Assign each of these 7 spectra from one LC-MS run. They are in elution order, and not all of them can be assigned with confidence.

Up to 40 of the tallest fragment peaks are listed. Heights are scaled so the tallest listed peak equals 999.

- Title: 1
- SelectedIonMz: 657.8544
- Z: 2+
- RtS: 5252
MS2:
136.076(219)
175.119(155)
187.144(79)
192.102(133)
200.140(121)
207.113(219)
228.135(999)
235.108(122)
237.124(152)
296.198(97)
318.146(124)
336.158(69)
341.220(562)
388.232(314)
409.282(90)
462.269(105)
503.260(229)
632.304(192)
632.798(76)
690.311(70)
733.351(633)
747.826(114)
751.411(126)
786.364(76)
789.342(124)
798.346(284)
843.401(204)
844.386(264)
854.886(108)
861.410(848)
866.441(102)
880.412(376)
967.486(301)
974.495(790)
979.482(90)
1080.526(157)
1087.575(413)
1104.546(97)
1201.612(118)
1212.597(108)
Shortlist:
1. INLLQTEN(deam)NVR (0.98)
PTMs: deamidation on N8 | Protein: Intermediate filament protein ifc-2 (ifc-2, Q21067) | Measured neutral mass: 1313.694 Da | Order taken from the database: N9-V10
Fragment assignments: b2 at 228.135 | y7 at 861.410 | y8 at 974.495 | y6 at 733.351 | b3 at 341.220 | y9 at 1087.575 | y3 at 388.232 | y7-17 at 844.386 | y4 at 503.260 | y7-18 at 843.401 | y5 at 632.304 | y1 at 175.119 | a2 at 200.140 | y10 at 1201.612

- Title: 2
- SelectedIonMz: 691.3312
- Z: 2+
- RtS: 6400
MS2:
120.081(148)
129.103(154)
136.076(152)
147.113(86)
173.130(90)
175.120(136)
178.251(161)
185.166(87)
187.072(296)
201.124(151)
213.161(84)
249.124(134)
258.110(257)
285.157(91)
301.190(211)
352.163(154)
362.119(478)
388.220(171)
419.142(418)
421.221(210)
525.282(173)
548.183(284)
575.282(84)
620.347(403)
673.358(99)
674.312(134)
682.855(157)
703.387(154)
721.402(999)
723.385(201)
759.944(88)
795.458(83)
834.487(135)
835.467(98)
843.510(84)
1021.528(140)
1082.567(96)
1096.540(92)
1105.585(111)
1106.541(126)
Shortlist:
1. C(pyrocam)FAGEIPVHSPGK (0.70)
Measured neutral mass: 1380.648 Da
Fragment assignments: y7 at 721.402 | b3 at 362.119 | b4 at 419.142 | GE internal at 187.072 | b5 at 548.183 | AGE internal at 258.110 | y3 at 301.190 | PVHS internal at 421.221 | y5 at 525.282 | y4 at 388.220 | y7-18 at 703.387 | y1-18 at 129.103 | imm. F at 120.081 | y8 at 834.487 | y1 at 147.113

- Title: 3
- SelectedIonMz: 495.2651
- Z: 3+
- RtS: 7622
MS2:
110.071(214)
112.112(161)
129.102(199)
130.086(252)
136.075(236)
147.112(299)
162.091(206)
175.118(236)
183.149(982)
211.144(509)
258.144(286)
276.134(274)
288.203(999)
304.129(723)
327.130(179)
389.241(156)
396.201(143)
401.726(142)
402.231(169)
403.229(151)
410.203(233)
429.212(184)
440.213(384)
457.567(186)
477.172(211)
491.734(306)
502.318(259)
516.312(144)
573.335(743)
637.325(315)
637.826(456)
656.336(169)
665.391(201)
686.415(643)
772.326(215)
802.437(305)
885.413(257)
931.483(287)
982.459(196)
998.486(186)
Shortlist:
1. (+26)-LAGGDIEHYLLEK (0.85)
PTMs: an acetaldehyde adduct on the N-terminus | Protein: Myosin-3 (myo-3, P12844) | Measured neutral mass: 1482.773 Da | Order taken from the database: L1-A2, G3-D5, L11-E12
Fragment assignments: a2 at 183.149 | b2 at 211.144 | y11^2 isotope at 637.826 | b5 at 440.213 | y11^2 at 637.325 | b9^2 at 491.734 | y6 at 802.437 | y1 at 147.112 | y7 at 931.483 | y2-18 at 258.144 | y4 at 502.318 | y1-17 at 130.086 | imm. Y at 136.075 | b8^2 at 410.203 | imm. H at 110.071 | y5 at 665.391 | y1-18 at 129.102 | b9 at 982.459 | a1 at 112.112 | y3 at 389.241 | y6^2 at 401.726

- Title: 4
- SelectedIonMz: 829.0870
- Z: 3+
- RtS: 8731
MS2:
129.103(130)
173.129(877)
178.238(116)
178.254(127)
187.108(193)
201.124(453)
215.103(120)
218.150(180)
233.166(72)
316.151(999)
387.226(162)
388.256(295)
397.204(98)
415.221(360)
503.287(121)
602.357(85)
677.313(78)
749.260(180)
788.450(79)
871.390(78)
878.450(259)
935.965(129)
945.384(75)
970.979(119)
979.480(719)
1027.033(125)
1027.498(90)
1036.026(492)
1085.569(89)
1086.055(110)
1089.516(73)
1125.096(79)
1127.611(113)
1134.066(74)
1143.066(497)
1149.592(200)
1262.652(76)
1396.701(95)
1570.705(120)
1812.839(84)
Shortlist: not identified
Measured neutral mass: 2484.239 Da

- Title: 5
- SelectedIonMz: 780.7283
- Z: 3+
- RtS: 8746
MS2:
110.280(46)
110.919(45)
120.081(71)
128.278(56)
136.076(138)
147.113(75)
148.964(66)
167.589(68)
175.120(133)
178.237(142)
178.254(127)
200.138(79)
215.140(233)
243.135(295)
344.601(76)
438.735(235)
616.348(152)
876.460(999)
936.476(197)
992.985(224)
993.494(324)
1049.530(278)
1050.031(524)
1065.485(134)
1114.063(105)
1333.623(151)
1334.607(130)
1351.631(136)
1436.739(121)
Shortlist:
1. LEINSELENLSSLPYVENVR and a sodium ion in place of a proton (+21.982 Da), position not fixed by the fragments (0.40)
Measured neutral mass: 2339.163 Da
Fragment assignments: y7 at 876.460 | y18^2 isotope at 1050.031 | y17^2 isotope at 993.494 | b2 at 243.135 | y18^2 at 1049.530 | y7^2 at 438.735 | a2 at 215.140 | y17^2 at 992.985 | y5 at 616.348 | b12-18 at 1333.623 | imm. Y at 136.076 | b12 at 1351.631 | y1 at 175.120 | b12-17 at 1334.607 | y19^2 at 1114.063

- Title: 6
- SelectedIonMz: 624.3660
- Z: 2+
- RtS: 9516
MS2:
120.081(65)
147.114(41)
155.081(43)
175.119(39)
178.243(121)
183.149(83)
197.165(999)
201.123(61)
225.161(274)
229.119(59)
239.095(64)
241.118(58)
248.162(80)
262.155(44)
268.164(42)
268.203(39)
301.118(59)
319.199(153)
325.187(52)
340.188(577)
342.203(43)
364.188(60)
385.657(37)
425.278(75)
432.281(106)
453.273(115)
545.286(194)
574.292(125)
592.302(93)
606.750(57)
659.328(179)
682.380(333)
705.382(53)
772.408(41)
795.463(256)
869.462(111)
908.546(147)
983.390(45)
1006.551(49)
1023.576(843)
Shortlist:
1. (+26)-VVDLISYIATK (0.80)
Measured neutral mass: 1246.717 Da
Fragment assignments: a2 at 197.165 | y9 at 1023.576 | b3 at 340.188 | y6 at 682.380 | b2 at 225.161 | y7 at 795.463 | y3 at 319.199 | y8 at 908.546 | b4 at 453.273 | y4 at 432.281 | y2 at 248.162 | a4 at 425.278 | IS internal at 201.123 | ISY internal at 364.188 | DL internal at 229.119 | y9-17 at 1006.551 | DLI internal at 342.203 | y1 at 147.114

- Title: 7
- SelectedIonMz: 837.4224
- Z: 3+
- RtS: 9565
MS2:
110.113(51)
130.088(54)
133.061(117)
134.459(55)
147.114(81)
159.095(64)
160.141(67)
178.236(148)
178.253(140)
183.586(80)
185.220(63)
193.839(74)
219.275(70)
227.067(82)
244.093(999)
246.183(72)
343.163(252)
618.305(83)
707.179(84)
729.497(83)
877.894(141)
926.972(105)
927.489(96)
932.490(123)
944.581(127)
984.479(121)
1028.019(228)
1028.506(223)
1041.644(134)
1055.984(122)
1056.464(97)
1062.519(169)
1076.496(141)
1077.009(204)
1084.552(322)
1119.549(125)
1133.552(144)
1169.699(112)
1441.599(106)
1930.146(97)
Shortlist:
1. DQVISDTGTSWLGAPNTIVSAIVK, carrying a potassium ion in place of a proton (+37.956 Da) at an undetermined site (0.40)
Measured neutral mass: 2509.245 Da
Fragment assignments: b2 at 244.093 | y21^2 at 1084.552 | b3 at 343.163 | y20^2 at 1028.019 | y10 at 1041.644 | y9 at 944.581 | y12 at 1169.699 | y7 at 729.497 | b2-17 at 227.067 | y1 at 147.114 | y2 at 246.183 | imm. W at 159.095 | y1-17 at 130.088

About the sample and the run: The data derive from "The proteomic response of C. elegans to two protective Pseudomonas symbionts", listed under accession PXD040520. The material is from Caenorhabditis elegans. About 1,500 worms per replicate were lysed with SDS/guanidinium buffer, sonicated with glass beads, reduced, alkylated and digested by SP3. Label-free DDA HCD nanoLC-MS/MS used a 2 h gradient on a 50 cm C18 column with an Orbitrap Fusion Lumos. The digesting enzyme was trypsin. Instrument used: Orbitrap Fusion Lumos. Fragmentation used: HCD.